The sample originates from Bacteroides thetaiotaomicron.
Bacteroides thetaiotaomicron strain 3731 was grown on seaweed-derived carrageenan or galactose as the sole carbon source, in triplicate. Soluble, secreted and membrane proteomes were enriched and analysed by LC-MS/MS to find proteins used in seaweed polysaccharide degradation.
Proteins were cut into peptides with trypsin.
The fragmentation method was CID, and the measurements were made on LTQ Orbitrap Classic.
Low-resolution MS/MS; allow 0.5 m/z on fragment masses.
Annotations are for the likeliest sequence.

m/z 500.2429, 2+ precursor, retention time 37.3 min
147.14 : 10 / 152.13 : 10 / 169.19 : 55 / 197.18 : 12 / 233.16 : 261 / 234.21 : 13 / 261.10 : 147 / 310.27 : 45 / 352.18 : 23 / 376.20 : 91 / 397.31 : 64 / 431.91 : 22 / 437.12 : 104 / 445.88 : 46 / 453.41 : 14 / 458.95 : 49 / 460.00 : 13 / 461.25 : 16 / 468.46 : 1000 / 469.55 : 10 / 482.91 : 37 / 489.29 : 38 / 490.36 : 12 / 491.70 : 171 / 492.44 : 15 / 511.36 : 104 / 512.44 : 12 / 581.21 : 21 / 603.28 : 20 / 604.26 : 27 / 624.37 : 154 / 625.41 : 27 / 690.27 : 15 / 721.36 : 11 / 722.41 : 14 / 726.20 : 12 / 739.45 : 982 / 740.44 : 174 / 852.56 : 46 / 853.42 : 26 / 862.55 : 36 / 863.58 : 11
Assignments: 147.14 [y(1) +K], 310.27 [y(2) +Y], 397.31 [y(3) +S], 511.36 [y(4) +N], 624.37 [y(5) +I], 739.45 [y(6) +D], 852.56 [y(7) +I], 261.10 [b(2) +M[Oxidation]I], 376.20 [b(3) +D], 489.29 [b(4) +I], 603.28 [b(5) +N], 853.42 [b(7) +SY], 233.16 [a(2)], 490.36 [b(4) isotope], 512.44 [y(4) isotope], 625.41 [y(5) isotope], 740.44 [y(6) isotope]
Best hit: M[Oxidation]IDINSYK, probability 0.99
Modifications: oxidation on M1
Elemental formula: C43H70N10O15S
Calculated monoisotopic mass: 998.4743 Da
Precursor error: -3.0 ppm
Explained intensity: 56%
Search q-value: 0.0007
Protein match: Large ribosomal subunit protein uL13 (rplM, A0A0P0F9S0)
Residues: 146-153
Species: Bacteroides thetaiotaomicron
Precursor neutral mass: 998.471 Da